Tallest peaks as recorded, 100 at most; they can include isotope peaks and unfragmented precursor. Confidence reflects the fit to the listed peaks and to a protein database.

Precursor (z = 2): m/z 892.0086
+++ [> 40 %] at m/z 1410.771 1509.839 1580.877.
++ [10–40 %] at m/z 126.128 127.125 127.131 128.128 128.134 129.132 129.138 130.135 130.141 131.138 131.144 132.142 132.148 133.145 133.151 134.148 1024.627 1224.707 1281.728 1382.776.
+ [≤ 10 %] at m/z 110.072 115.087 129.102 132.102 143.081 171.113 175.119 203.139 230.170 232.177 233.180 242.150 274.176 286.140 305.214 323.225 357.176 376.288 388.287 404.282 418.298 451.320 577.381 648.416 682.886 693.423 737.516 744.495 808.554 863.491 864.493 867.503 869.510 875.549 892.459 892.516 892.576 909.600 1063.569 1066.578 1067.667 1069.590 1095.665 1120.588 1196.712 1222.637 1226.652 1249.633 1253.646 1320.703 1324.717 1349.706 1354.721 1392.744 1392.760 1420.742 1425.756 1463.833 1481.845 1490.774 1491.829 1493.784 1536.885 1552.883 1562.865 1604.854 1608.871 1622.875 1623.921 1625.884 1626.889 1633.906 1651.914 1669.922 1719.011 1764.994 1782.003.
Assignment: (+304.21)-K(+304.21)ATDAEGEVAAL (prob. 99%)
PTMs: a TMTpro tag on the N-terminus and a TMTpro tag on K1 | Formula: C65[13C]14H133N15[15N]4O26 | Bond coverage: 11 of 11 | Protein's organism: Python bivittatus | Observed mass: 1782.003 Da
Fragment annotation: 115.087 int(AA-28), 126.128 tag reporter, 127.125 tag reporter, 127.131 tag reporter, 128.128 tag reporter, 128.134 tag reporter, 129.132 tag reporter, 129.138 tag reporter, 130.135 tag reporter, 130.141 tag reporter, 131.138 tag reporter, 131.144 tag reporter, 132.142 tag reporter, 132.148 tag reporter, 133.145 tag reporter, 133.151 tag reporter, 134.148 tag reporter, 143.081 int(AA), 171.113 int(VA), 203.139 y(2), 242.150 int(VAA), 274.176 y(3), 286.140 int(GEV), 305.214 cleaved tag, 357.176 int(GEVA), 737.516 b(1), 808.554 b(2), 909.600 b(3), 1024.627 b(4), 1067.667 a(5), 1095.665 b(5), 1196.712 a(6), 1224.707 b(6), 1281.728 b(7), 1382.776 a(8), 1392.760 b(8)-18, 1410.771 b(8), 1481.845 a(9), 1491.829 b(9)-18, 1509.839 b(9), 1552.883 a(10), 1562.865 b(10)-18, 1580.877 b(10), 1623.921 a(11), 1633.906 b(11)-18, 1651.914 b(11)

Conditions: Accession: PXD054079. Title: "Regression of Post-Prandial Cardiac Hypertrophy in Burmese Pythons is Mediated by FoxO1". Sample: Python bivittatus. Recorded for this sample: material: heart ventricle tissue; mixed: pooled feeding timepoints (TMT multiplex). Digestion: trypsin. The mass spectrometer used for acquisition was Q Exactive HF-X. Charge deconvolution was applied to those fragments whose charge was readable.